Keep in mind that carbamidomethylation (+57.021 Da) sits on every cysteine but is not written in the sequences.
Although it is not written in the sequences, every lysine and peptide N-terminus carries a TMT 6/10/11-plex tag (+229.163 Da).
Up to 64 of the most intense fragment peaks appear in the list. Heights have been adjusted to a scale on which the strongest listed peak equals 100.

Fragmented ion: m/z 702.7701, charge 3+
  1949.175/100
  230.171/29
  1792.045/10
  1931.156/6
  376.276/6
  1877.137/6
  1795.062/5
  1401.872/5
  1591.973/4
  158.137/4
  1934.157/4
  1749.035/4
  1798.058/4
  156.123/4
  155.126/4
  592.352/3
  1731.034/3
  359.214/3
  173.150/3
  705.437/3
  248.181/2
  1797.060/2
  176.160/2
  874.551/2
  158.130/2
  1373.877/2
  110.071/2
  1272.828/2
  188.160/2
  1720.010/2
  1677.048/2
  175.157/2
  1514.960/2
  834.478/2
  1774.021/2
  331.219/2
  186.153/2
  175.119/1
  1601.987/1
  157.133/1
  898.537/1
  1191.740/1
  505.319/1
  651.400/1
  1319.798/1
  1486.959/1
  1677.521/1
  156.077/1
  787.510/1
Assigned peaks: 230.17 is cleaved tag, 376.28 is y1+, 1401.87 is b6+, 592.35 is y3+, 1731.03 is b9+, 359.21 is b1+, 705.44 is y4+, 874.55 is y9++, 1373.88 is a6+, 1272.83 is b5+, 1677.05 is y8+, 1514.96 is b7+, 834.48 is y5+, 331.22 is a1+, 1601.99 is b8+, 898.54 is b4-NH3+, 1191.74 is y6+, 505.32 is y2+, 651.40 is y7-H2O++, 1319.80 is y7+, 1486.96 is a7+, 787.51 is b3+
Call: EAKQKELSEK
Match confidence: 0.99
Chemical formula: C82[13C]16H168N18[15N]4O27 | Precursor mass error: +0.8 ppm | Backbone bonds with an ion: 9 of 9 | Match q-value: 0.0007 | Protein: Lysine--tRNA ligase (KARS1, Q15046) | Residues: 37-46 | Protein's organism: Homo sapiens | Precursor neutral mass: 2105.288 Da | Order not shown by the fragments: none

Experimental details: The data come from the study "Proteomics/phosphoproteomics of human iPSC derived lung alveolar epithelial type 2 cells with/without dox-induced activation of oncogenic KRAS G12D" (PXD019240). Material from Homo sapiens was analysed. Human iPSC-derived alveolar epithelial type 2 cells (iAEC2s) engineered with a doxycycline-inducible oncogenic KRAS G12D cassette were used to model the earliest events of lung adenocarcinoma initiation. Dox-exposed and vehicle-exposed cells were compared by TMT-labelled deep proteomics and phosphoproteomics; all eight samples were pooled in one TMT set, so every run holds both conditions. Experimental condition: strain: iPSC line with NKX2-1 GFP and SFTPC tdTomato reporters; material: iPSC-derived alveolar epithelial type 2 cells; genotype: doxycycline-inducible KRAS G12D in AAVS1; extract: whole proteome; tmt mix: doxycycline vs vehicle. Protease used: trypsin. Measured on Q Exactive HF-X. The peak lists were processed by MaxQuant, which moves fragments of known charge to their 1+ m/z.